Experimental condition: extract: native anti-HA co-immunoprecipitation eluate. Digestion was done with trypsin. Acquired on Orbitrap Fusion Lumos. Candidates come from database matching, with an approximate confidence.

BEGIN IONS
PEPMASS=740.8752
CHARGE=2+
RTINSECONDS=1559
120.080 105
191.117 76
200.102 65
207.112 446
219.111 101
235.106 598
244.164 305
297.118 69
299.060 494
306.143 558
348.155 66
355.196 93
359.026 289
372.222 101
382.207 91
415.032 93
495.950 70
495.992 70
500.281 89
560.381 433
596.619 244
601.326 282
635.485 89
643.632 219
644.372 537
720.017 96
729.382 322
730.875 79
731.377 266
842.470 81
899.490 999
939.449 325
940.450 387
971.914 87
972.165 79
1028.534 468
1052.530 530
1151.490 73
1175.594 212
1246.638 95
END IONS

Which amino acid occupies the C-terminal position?
Lysine, symbol K.

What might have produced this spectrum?
SFAFEGIQTQQPK
How sure: high, 99%

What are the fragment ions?
120.080 = immonium F; 191.117 = FA-CO internal; 207.112 = a2; 219.111 = FA internal; 235.106 = b2; 244.164 = y2; 306.143 = b3; 348.155 = AFE internal; 355.196 = y3-NH3; 372.222 = y3; 500.281 = y4; 601.326 = y5; 729.382 = y6; 842.470 = y7; 899.490 = y8; 1028.534 = y9; 1175.594 = y10; 1246.638 = y11

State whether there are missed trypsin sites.
There are none.